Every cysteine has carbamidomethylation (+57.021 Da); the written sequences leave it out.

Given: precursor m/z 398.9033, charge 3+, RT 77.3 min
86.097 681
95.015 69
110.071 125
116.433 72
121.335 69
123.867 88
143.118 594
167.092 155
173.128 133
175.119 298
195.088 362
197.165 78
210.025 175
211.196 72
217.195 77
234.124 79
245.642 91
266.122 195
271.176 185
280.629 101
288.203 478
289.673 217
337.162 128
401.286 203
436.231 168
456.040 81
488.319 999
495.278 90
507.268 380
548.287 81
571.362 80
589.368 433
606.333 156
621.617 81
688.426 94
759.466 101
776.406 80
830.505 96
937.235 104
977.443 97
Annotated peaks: y1 = 175.119, y2 = 288.203, y3 = 401.286, y4 = 488.319, y5 = 589.368, y6 = 688.426, y7 = 759.466, y8 = 830.505, b5 = 436.231, b6 = 507.268, b7 = 606.333, y2-NH3 = 271.176, y5-H2O = 571.362, b9-H2O = 776.406, a2 = 143.118, GH-CO internal = 167.092, GH internal = 195.088, GHA internal = 266.122, GHAA internal = 337.162, imm(L/I) = 86.097, imm(H) = 110.071
Interpretation: GIGHAAVTSILR - 0.99
Molecular formula: C52H91N17O15 | Backbone bonds with an ion: 8 of 11 | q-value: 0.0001 | Precursor neutral mass: 1193.688 Da

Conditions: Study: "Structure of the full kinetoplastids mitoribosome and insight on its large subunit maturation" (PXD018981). Species listed for the study: Leishmania tarentolae and Trypanosoma cruzi cruzi. Digest: trypsin. Data were collected on Q Exactive.